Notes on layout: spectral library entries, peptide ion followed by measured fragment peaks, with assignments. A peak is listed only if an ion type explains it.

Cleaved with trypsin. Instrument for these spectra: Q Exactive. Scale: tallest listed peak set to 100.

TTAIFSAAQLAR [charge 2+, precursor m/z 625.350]
175.119 / 5 <y1>
185.092 / 19 <b2-H2O>
200.103 / 6 <internal AQ>
256.129 / 25 <b3-H2O>
274.140 / 12 <b3>
558.336 / 9 <y5>
629.372 / 14 <y6>
716.405 / 46 <y7>
863.474 / 100 <y8>
976.559 / 22 <y9>
1047.595 / 32 <y10>
Est. probability: 0.99

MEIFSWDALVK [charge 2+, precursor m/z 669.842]
104.054 / 32 <M immonium>
120.081 / 20 <F immonium>
129.103 / 20 <y1-H2O>
130.086 / 7 <y1-NH3>
147.113 / 12 <y1>
159.092 / 7 <W immonium>
185.129 / 4 <internal AL>
233.096 / 60 <a2>
233.165 / 10 <internal IF-CO>
246.182 / 10 <y2>
261.091 / 100 <b2>
261.159 / 5 <internal IF>
274.119 / 6 <internal SW>
300.156 / 7 <internal DAL>
359.265 / 9 <y3>
373.151 / 6 <internal WDA>
374.175 / 13 <b3>
389.146 / 14 <internal SWD>
430.303 / 17 <y4>
460.183 / 18 <internal SWDA>
536.214 / 6 <internal FSWD>
545.332 / 12 <y5>
731.412 / 12 <y6>
818.442 / 48 <y7>
965.511 / 54 <y8>
1078.595 / 29 <y9>
1207.637 / 4 <y10>
Est. probability: 0.99

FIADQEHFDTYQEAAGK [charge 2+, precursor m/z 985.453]
136.075 / 12 <Y immonium>
147.113 / 25 <y1>
186.124 / 18 <y2-H2O>
204.134 / 68 <y2>
233.165 / 92 <a2>
258.109 / 15 <internal QE>
261.160 / 37 <b2>
275.171 / 73 <y3>
346.209 / 61 <y4>
475.251 / 27 <y5>
603.312 / 13 <y6>
766.375 / 16 <y7>
813.393 / 22 <a7>
841.386 / 50 <b7>
867.416 / 26 <y8>
960.458 / 15 <a8>
982.446 / 51 <y9>
988.455 / 36 <b8>
1103.474 / 32 <b9>
1129.515 / 71 <y10>
1186.517 / 22 <b10-H2O>
1204.531 / 33 <b10>
1266.576 / 100 <y11>
1349.576 / 34 <b11-H2O>
1367.590 / 26 <b11>
1395.621 / 20 <y12>
1495.643 / 22 <b12>
1506.659 / 13 <y13-NH3>
1624.683 / 19 <b13>
1709.730 / 42 <y15>
Est. probability: 0.99

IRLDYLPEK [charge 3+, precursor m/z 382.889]
84.081 / 6 <K-NH3 immonium>
86.097 / 51 <L/I immonium>
129.103 / 7 <y1-H2O>
130.087 / 6 <y1-NH3>
136.076 / 16 <Y immonium>
147.113 / 11 <y1>
187.108 / 5 <y3++>
199.108 / 14 <internal PE-CO>
227.103 / 13 <internal PE>
249.656 / 2 <b4++>
253.166 / 5 <b2-NH3>
258.145 / 12 <y2-H2O>
270.193 / 2 <b2>
276.155 / 8 <y2>
373.208 / 35 <y3>
385.219 / 2 <internal RLD>
481.278 / 2 <b4-NH3>
486.292 / 2 <y4>
498.304 / 100 <b4>
633.372 / 10 <a5>
661.367 / 50 <b5>
Est. probability: 0.99

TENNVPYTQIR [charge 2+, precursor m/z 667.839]
136.076 / 2 <Y immonium>
175.119 / 3 <y1>
201.099 / 1 <internal NN-CO>
203.103 / 4 <a2>
229.093 / 5 <internal NN>
231.098 / 6 <b2>
328.161 / 3 <internal NNV>
345.140 / 2 <b3>
442.155 / 3 <b4-NH3>
459.183 / 5 <b4>
490.230 / 2 <internal PYTQ>
517.310 / 1 <y4>
530.258 / 1 <a5>
541.226 / 2 <b5-NH3>
558.252 / 4 <b5>
603.315 / 1 <internal PYTQI>
680.373 / 3 <y5>
759.414 / 1 <y6-H2O>
760.402 / 4 <y6-NH3>
777.426 / 100 <y6>
876.492 / 6 <y7>
990.538 / 5 <y8>
1104.580 / 7 <y9>
Est. probability: 0.99